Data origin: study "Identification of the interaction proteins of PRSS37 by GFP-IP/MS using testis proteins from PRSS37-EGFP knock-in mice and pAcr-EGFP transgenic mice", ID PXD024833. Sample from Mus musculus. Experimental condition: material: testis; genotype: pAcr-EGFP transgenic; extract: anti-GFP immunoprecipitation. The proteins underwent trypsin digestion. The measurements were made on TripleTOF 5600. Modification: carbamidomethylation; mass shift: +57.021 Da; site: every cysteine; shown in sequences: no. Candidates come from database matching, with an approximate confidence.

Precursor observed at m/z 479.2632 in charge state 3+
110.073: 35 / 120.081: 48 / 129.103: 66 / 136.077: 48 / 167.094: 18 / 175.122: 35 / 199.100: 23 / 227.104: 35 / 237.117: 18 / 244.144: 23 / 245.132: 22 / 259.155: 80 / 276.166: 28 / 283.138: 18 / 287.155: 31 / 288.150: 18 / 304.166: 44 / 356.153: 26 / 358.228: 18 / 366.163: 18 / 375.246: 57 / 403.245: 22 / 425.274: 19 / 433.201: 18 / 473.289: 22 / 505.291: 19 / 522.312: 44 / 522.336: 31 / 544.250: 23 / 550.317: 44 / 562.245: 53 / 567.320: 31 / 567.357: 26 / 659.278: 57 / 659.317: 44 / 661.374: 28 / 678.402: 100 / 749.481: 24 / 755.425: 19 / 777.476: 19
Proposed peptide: RFVFKVPEEER
Assignment confidence: confident, 99%
Error: +4.0 ppm; Explained intensity: 39%; Source protein: Serine/threonine-protein kinase MRCK beta (Cdc42bpb, Q7TT50); Location: 1557-1567; Residues the ladder does not order: R1-V3
Ion assignments: 120.081 -> imm. F; 175.122 -> y1; 287.155 -> b2-NH3; 304.166 -> y2; 375.246 -> a3; 403.245 -> b3; 433.201 -> y3; 550.317 -> b4; 562.245 -> y4; 661.374 -> b5-NH3; 678.402 -> b5; 749.481 -> a6; 777.476 -> b6